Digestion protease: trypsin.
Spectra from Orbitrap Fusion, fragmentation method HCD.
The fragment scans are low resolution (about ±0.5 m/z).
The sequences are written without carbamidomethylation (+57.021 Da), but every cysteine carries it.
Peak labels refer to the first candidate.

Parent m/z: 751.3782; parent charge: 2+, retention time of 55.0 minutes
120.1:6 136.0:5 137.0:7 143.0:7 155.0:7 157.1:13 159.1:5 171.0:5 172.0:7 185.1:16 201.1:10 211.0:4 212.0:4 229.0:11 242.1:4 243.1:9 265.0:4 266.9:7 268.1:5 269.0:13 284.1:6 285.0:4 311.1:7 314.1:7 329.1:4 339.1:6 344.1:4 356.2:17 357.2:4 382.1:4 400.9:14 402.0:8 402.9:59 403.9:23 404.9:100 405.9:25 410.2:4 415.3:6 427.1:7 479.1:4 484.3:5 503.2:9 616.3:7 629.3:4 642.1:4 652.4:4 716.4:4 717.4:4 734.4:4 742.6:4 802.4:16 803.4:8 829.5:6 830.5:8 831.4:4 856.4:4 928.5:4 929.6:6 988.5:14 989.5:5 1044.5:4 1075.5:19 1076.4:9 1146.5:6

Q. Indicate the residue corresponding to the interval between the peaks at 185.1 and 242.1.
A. The observed gap, 57.0, agrees with the residue mass of glycine (G), 57.0.

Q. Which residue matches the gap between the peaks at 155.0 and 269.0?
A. gap=114.0; residue=asparagine (N); residue mass=114.0

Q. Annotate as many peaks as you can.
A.
  155.0 y1+ +K[Label:13C(6)15N(2)]
  269.0 y2+ +N
  503.2 y4+ +FS
  616.3 y5+ +L
  802.4 y7+ +GE
  988.5 y8+ +W
  1075.5 y9+ +S
  185.1 b2+ +LA
  242.1 b3+ +G
  427.1 b5+ +NA
  137.0 y1-H2O+
  410.2 b5-NH3+
  157.1 a2+
  356.2 b4+ or y3+
  120.1 imm(F)
  159.1 imm(W)
  803.4 y7+ iso1
  989.5 y8+ iso1
  1076.4 y9+ iso1

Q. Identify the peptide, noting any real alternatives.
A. LAGNASWGELFSNK[Label:13C(6)15N(2)]
Assignment confidence: 0.99
Lower-ranked matches: n/a

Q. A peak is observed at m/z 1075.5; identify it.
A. At m/z 1075.5 the ion is y9+, which denotes the last 9 residues (SWGELFSNK), charge 1+.

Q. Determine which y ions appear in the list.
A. y1, y2, y4, y5, y7, y8 and y9.

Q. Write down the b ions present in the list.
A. b2, b3 and b5.

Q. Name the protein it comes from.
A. High-affinity glucose transporter HXT2 (HXT2, P23585), residues 296 to 309.